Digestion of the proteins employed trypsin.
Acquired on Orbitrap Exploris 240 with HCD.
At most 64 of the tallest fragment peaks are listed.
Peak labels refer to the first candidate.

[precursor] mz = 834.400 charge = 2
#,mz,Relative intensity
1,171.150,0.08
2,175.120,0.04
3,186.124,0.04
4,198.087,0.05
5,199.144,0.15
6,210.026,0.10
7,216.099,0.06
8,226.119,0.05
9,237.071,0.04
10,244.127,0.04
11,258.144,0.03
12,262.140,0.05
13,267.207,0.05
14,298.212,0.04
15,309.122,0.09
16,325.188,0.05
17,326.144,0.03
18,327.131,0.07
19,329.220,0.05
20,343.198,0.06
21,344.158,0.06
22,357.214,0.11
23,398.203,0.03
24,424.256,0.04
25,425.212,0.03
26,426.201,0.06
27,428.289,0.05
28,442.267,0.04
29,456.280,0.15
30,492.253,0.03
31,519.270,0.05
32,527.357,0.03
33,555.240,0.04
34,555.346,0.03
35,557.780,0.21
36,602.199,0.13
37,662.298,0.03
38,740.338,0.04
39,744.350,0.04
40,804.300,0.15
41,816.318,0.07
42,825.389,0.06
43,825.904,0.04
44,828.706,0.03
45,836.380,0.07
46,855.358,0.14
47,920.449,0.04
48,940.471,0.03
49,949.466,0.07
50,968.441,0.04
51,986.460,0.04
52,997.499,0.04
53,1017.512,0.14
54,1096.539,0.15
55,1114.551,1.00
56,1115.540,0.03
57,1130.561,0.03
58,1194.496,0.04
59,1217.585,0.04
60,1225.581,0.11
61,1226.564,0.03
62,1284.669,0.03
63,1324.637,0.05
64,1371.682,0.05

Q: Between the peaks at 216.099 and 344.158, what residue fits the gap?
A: A difference of 128.059 is observed; it matches glutamine (Q), residue mass 128.059.

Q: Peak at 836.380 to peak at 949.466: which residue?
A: The interval measures 113.086 and matches leucine or isoleucine (L/I), residue mass 113.084.

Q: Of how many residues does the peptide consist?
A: Length: 14 residues.

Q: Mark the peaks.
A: [(262.140, "y2"), (492.253, "y4"), (836.380, "y7"), (949.466, "y8"), (1096.539, "y9"), (1225.581, "y10"), (1324.637, "y11"), (216.099, "b2"), (344.158, "b3"), (244.127, "y2-H2O"), (343.198, "y3-H2O"), (198.087, "b2-H2O"), (326.144, "b3-H2O"), (327.131, "b3-NH3"), (425.212, "b4-H2O"), (426.201, "b4-NH3"), (555.240, "b5-NH3"), (825.389, "p-H2O++")]

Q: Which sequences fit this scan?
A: QSQVEFLEQSMVDK
ID confidence: 99%